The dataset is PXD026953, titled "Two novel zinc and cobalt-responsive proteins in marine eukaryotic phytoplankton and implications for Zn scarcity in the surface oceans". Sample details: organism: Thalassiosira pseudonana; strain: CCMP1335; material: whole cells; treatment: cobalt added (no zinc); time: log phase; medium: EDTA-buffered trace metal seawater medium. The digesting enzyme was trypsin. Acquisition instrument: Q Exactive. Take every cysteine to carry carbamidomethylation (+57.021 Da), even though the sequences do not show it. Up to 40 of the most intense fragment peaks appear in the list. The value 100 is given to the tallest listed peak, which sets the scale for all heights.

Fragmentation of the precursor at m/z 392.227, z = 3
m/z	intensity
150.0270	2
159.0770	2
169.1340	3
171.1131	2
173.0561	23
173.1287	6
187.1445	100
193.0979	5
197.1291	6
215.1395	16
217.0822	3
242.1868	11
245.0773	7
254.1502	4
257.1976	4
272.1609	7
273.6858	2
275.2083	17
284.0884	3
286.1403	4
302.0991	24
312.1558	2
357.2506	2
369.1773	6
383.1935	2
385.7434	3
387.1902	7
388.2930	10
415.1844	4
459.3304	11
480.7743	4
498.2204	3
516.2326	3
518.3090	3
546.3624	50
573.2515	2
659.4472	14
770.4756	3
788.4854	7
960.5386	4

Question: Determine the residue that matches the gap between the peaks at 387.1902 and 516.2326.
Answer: The two peaks differ by 129.0424; this matches glutamate (E), residue mass 129.0426.

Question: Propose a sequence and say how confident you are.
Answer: TLGDEISALKK
Assignment confidence: near certain, 99%

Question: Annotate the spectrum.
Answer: 187.1445 -> a2; 546.3624 -> y5; 302.0991 -> int GDE; 173.0561 -> int GD; 275.2083 -> y2; 215.1395 -> b2; 659.4472 -> y6; 459.3304 -> y4; 242.1868 -> int LK; 388.2930 -> y3; 387.1902 -> b4; 272.1609 -> b3; 788.4854 -> y7; 245.0773 -> int DE; 369.1773 -> b4-H2O; 197.1291 -> b2-H2O; 960.5386 -> y9; 415.1844 -> int LGDE; 480.7743 -> y9^2+; 257.1976 -> y2-H2O; 286.1403 -> int LGD; 254.1502 -> b3-H2O; 284.0884 -> int GDE-H2O; 498.2204 -> b5-H2O; 770.4756 -> y7-H2O; 217.0822 -> int DE-CO; 385.7434 -> y7-H2O^2+; 516.2326 -> b5; 159.0770 -> int SA; 273.6858 -> y5^2+; 171.1131 -> int LG